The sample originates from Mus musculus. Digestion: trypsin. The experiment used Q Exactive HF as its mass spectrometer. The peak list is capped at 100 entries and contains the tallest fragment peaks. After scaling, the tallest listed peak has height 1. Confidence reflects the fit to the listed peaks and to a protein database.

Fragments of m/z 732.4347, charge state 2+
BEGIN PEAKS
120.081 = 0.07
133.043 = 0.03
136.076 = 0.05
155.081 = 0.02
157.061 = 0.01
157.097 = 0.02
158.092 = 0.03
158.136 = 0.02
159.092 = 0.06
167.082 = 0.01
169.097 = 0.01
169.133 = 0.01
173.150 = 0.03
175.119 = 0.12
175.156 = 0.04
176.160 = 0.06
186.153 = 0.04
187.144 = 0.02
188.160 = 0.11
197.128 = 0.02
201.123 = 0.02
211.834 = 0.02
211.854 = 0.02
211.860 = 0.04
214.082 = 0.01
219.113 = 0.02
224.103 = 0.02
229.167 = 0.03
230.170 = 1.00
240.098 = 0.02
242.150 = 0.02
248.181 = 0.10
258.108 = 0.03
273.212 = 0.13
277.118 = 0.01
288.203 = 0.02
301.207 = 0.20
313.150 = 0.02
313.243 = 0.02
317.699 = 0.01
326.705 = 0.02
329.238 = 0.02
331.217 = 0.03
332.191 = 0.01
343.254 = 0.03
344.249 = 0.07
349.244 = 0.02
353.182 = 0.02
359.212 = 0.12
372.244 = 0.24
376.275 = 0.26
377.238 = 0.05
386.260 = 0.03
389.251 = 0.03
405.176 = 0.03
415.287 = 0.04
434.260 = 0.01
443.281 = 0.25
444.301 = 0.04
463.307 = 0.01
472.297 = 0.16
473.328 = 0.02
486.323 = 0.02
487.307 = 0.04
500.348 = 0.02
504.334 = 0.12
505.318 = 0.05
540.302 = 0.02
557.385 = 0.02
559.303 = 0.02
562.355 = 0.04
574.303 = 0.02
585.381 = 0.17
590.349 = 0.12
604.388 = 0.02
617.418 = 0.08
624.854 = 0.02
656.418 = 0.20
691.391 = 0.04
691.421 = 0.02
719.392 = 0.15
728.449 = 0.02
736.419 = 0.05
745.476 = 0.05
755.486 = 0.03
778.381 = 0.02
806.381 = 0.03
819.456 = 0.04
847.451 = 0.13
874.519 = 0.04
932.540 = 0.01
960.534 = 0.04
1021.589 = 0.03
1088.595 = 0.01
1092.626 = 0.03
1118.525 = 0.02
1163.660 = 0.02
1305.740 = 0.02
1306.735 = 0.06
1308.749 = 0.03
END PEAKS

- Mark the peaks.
  376.275 [y1 +K[+229.1629]], 504.334 [y2 +Q], 617.418 [y3 +L], 745.476 [y4 +Q], 874.519 [y5 +E], 1021.589 [y6 +F], 1092.626 [y7 +A], 1163.660 [y8 +A], 301.207 [b1 +[+229.1629]-A], 372.244 [b2 +A], 443.281 [b3 +A], 590.349 [b4 +F], 719.392 [b5 +E], 847.451 [b6 +Q], 960.534 [b7 +L], 1088.595 [b8 +Q], 486.323 [y2-H2O], 487.307 [y2-NH3], 728.449 [y4-NH3], 273.212 [a1], 344.249 [a2], 415.287 [a3], 562.355 [a4], 819.456 [a6], 932.540 [a7], 405.176 [int FEQ], 120.081 [Imm-F], 230.170 [cleaved tag]

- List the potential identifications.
  1. [+229.1629]-AAAFEQLQK[+229.1629] - 99%

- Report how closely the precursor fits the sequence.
  theoretical_mz=732.4348; error=-0.1 ppm.

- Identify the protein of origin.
  Mitochondrial import receptor subunit TOM70 (Tomm70, Q9CZW5), residues 163 to 171 (other genes whose proteins hold it: 1).

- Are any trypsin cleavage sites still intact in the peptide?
  No site was missed.

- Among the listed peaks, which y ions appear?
  y1, y2, y3, y4, y5, y6, y7 and y8.